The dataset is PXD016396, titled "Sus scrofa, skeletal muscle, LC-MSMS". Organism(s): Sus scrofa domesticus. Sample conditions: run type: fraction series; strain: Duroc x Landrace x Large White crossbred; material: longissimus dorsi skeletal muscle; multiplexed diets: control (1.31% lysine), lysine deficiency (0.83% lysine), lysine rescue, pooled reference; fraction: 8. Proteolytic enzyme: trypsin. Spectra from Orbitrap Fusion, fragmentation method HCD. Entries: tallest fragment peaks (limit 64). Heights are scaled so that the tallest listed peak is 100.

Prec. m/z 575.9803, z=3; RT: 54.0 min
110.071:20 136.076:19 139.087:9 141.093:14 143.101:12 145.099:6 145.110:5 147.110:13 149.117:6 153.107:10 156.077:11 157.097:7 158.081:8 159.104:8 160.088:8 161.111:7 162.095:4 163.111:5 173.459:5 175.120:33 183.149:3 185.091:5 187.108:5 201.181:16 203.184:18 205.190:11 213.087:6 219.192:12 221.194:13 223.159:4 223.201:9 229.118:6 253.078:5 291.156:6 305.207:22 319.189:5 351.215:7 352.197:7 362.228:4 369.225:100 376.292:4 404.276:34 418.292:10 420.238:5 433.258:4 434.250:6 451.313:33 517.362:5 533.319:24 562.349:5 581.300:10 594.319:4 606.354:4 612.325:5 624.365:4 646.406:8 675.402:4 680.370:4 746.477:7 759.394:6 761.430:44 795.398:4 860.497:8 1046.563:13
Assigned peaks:
175.120,y(1)
369.225,y(3)
581.300,y(5)
291.156,y(5) 2+
680.370,y(6)
795.398,y(7)
404.276,b(1)
533.319,b(2)
646.406,b(3)
761.430,b(4)
860.497,b(5)
1046.563,b(7)
351.215,y(3)-H2O
352.197,y(3)-NH3
376.292,a(1)
185.091,internal-PD-CO
213.087,internal-PD
229.118,internal-LD
Best candidate: (+304.21)-VELDVADVPDPPR
Match probability: 99%
Also possible: none close
Mods: an iTRAQ 8-plex tag on the N-terminus
Theoretical neutral mass: 1724.9252 Da
Precursor mass error: -3.5 ppm
Bonds covered: 10 of 12
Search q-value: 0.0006
Measured neutral mass: 1724.919 Da
Peptide ends: one end was not made by the enzyme